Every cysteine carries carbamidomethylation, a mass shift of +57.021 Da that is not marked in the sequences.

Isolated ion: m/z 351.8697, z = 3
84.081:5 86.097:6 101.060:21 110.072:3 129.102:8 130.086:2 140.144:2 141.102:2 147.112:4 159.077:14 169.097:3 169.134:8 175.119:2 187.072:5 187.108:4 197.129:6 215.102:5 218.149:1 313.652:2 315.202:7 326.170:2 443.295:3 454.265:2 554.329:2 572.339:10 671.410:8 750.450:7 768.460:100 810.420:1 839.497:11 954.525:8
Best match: VDAPVEKPAK (medium); VDAPVEKAPK (very low)
More than one sequence is compatible with the scan.
Measured neutral mass: 1052.587 Da
Assigned peaks (best match): {"y1": 147.11, "y2": 218.15, "y3": 315.20, "y4": 443.30, "y5": 572.34, "y6": 671.41, "y7": 768.46, "y8": 839.50, "y9": 954.53, "b2": 215.10, "y1-H2O": 129.10, "y1-NH3": 130.09, "y5-H2O": 554.33, "y7-H2O": 750.45, "a2": 187.11, "int(AP-CO)": 141.10, "int(DA-CO)": 159.08, "int(AP)": 169.10, "int(PV-CO)": 169.13, "int(DA)": 187.07, "int(PV)": 197.13, "int(PVE)": 326.17, "int(PVEK)": 454.27, "immonium K-NH3": 84.08}

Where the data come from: The biological material was derived from Arabidopsis thaliana. Proteolytic enzyme: trypsin. The data come from Q Exactive HF. Processing: isotope clusters collapsed and converted to charge 1; other peaks left as measured.